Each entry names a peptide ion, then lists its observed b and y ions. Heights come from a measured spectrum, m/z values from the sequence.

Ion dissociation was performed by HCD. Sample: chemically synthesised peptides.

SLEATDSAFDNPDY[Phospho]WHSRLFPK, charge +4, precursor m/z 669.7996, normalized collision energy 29
147.113 50 y1
201.123 470 b2
244.166 260 y2
330.166 140 b3
391.234 50 y3
401.203 70 b4
502.251 30 b5
509.238 270 y11 3+
535.798 50 y8 2+
547.252 50 y12 3+
634.617 50 y14 3+
657.313 80 y9 2+
687.307 30 y16 3+
704.310 60 b7
714.827 120 y10 2+
747.451 50 y6
763.353 999 y11 2+
775.347 90 b8
820.375 320 y12 2+
877.888 519 y13 2+
951.422 380 y14 2+
986.941 170 y15 2+
1030.457 150 y16 2+
1087.970 80 y17 2+
1138.494 60 y18 2+

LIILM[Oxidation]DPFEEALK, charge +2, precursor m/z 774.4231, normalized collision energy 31
147.113 140 y1
227.175 999 b2
260.197 50 y2
331.234 120 y3
340.259 290 b3
453.344 50 b4
460.277 60 y4
548.255 40 y9 2+
589.319 60 y5
604.797 70 y10 2+
661.339 30 y11 2+
715.406 30 b6
736.388 40 y6
833.440 779 y7
948.467 370 y8
1095.503 400 y9
1208.587 330 y10
1321.671 190 y11

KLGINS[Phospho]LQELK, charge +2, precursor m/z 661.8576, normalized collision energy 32
147.113 999 y1
242.186 383 b2
260.197 765 y2
299.208 106 b3
389.239 213 y3
412.292 213 b4
517.298 213 y4
630.382 234 y5
797.380 106 y6
911.423 213 y7
934.476 213 b8
1063.518 319 b9
1081.529 680 y9
1176.602 149 b10
1194.613 255 y10

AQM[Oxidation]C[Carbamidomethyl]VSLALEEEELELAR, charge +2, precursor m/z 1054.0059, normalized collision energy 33
175.119 130 y1
200.103 250 b2
246.156 110 y2
347.138 200 b3
359.240 120 y3
488.283 160 y4
507.169 110 b4
601.367 120 y5
606.237 50 b5
859.452 190 y7
877.391 50 b8
988.495 220 y8
1117.537 410 y9
1230.621 629 y10
1301.658 909 y11
1414.742 270 y12
1501.774 999 y13
1600.843 160 y14
1760.874 160 y15
1907.909 40 y16

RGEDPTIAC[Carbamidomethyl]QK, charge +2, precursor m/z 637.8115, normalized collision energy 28
147.113 111 y1
275.171 111 y2
420.714 55 b8 2+
435.202 166 y3
458.199 999 b4
506.239 166 y4
656.300 111 b6
769.384 222 b7
817.424 721 y7
840.421 278 b8
1000.452 166 b9
1128.510 166 b10

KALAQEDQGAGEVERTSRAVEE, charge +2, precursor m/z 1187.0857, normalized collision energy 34
200.139 20 b2
313.223 60 b3
384.261 70 b4
512.319 40 b5
603.310 20 y5
641.362 70 b6
690.342 60 y6
716.855 20 y13 2+
745.366 50 y14 2+
756.389 420 b7
791.389 90 y7
791.895 30 b15 2+
809.395 999 y15 2+
866.908 150 y16 2+
884.447 50 b8
931.430 30 y17 2+
947.490 100 y8
963.985 110 b18 2+
995.459 30 y18 2+
999.504 20 b19 2+
1012.506 30 b10
1030.978 80 y19 2+
1049.038 30 b20 2+
1069.527 20 b11
1087.520 90 y20 2+
1113.559 350 b21 2+
1123.038 260 y21 2+
1175.601 30 y10
1617.783 20 y15

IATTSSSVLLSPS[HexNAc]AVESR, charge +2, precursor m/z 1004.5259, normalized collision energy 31
185.128 70 b2
262.151 150 y2
286.176 110 b3
391.194 60 y3
747.388 160 b8
860.472 130 b9
948.463 649 y7
973.556 70 b10
1035.495 999 y8
1148.579 659 y9
1157.641 160 b12
1261.663 759 y10
1360.732 260 y11
1447.764 200 y12
1534.796 180 y13
1621.828 110 y14